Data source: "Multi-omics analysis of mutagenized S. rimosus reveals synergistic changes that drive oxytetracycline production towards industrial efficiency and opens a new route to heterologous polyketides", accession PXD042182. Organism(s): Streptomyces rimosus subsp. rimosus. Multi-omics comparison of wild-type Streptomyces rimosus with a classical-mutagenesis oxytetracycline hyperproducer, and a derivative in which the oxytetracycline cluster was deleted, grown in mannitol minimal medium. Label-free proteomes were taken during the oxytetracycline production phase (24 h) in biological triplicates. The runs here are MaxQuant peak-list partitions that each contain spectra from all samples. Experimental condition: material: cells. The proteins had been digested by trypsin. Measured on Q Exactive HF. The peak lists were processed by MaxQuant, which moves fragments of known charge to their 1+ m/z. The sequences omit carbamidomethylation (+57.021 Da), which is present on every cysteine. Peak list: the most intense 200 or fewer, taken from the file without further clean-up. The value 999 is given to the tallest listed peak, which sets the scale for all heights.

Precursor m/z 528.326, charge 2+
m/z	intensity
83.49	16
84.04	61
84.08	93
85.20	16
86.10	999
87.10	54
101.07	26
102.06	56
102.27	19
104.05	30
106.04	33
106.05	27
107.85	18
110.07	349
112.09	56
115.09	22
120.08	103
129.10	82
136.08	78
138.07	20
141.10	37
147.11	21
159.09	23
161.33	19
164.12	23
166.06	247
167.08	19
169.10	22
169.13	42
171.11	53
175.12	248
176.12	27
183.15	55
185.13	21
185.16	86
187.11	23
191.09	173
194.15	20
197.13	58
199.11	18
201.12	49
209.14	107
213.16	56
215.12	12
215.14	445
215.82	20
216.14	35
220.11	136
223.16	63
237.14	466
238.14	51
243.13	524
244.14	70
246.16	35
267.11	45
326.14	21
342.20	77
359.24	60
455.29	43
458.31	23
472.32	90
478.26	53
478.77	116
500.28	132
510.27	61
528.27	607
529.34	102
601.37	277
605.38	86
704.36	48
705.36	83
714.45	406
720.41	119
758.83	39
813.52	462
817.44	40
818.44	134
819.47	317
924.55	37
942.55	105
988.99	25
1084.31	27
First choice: LEVLELIAR, probability 0.99
Modified residues: none; Formula: C48H86N12O14; Bond coverage: 8 of 8; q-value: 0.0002; Source protein: Redox sensor histidine kinase response regulator DevS (devS2, A0ABY3ZBT6); Species: Streptomyces rimosus; Order not shown by the fragments: none
Assigned peaks: 84.04: E-H2O immonium | 86.10: L/I immonium | 87.10: L/I immonium M+1 | 102.06: E immonium | 112.09: R-NH3 immonium | 175.12: y1 | 176.12: y1 M+1 | 185.13: int(IA) | 185.16: int(VL-CO) | 213.16: int(VL) | 215.14: a2 | 216.14: a2 M+1 | 243.13: b2 | 244.14: b2 M+1 | 246.16: y2 | 342.20: b3 | 359.24: y3 | 455.29: b4 | 472.32: y4 | 601.37: y5 | 714.45: y6 | 813.52: y7 | 924.55: y8-H2O | 942.55: y8